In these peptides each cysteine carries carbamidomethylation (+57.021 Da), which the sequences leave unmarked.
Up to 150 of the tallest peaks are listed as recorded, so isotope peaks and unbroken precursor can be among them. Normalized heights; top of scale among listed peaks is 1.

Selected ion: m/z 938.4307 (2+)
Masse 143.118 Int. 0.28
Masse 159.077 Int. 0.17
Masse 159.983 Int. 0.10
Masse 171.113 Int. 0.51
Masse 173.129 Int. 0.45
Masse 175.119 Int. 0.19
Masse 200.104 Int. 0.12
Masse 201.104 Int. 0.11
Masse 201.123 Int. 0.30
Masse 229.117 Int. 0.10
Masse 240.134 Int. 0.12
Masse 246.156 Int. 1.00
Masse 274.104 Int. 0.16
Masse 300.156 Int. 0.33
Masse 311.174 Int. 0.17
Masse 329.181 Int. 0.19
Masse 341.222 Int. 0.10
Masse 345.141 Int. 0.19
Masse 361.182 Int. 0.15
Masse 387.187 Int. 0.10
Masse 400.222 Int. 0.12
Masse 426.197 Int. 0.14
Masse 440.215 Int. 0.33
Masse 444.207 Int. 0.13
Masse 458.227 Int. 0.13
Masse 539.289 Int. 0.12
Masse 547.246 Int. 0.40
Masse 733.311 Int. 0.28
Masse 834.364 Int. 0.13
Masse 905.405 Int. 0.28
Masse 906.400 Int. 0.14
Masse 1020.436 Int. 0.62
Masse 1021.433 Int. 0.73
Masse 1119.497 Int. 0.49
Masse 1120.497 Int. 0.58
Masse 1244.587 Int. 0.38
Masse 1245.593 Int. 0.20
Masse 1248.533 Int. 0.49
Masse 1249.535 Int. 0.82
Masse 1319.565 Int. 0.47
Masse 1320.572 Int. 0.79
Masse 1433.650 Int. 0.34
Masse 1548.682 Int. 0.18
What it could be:
1. VASADLAEVDATADADDAR (99%)
Modified residues: none
Formula: C75H122N22O34
Calculated monoisotopic mass: 1874.8494 Da
Matched intensity: 68%
Bond coverage: 14 of 18
Order not fixed by the main ion series: V1-A2, S3-A4, A13-D14, A15-D16
Fragment assignments:
m/z 175.119: y(1) +R
m/z 246.156: y(2) +A
m/z 361.182: y(3) +D
m/z 547.246: y(5) +AD
m/z 733.311: y(7) +AD
m/z 834.364: y(8) +T
m/z 905.405: y(9) +A
m/z 1020.436: y(10) +D
m/z 1119.497: y(11) +V
m/z 1248.533: y(12) +E
m/z 1319.565: y(13) +A
m/z 171.113: b(2) +VA
m/z 329.181: b(4) +SA
m/z 444.207: b(5) +D
m/z 240.134: b(3)-H2O
m/z 311.174: b(4)-H2O
m/z 426.197: b(5)-H2O
m/z 539.289: b(6)-H2O
m/z 143.118: a(2)
m/z 159.077: int. AS
m/z 201.123: int. DL-CO
m/z 229.117: int. DL
m/z 274.104: int. SAD
m/z 300.156: int. ADL
m/z 345.141: int. ASAD
m/z 387.187: int. SADL
m/z 906.400: y(9) 13C
m/z 1021.433: y(10) 13C
m/z 1120.497: y(11) 13C

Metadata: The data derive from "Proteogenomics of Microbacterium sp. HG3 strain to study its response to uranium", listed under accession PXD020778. The specimen is from Microbacterium sp. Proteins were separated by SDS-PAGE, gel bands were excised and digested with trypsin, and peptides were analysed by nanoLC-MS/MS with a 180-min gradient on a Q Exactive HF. Digestion enzyme: trypsin. Instrument = Q Exactive HF.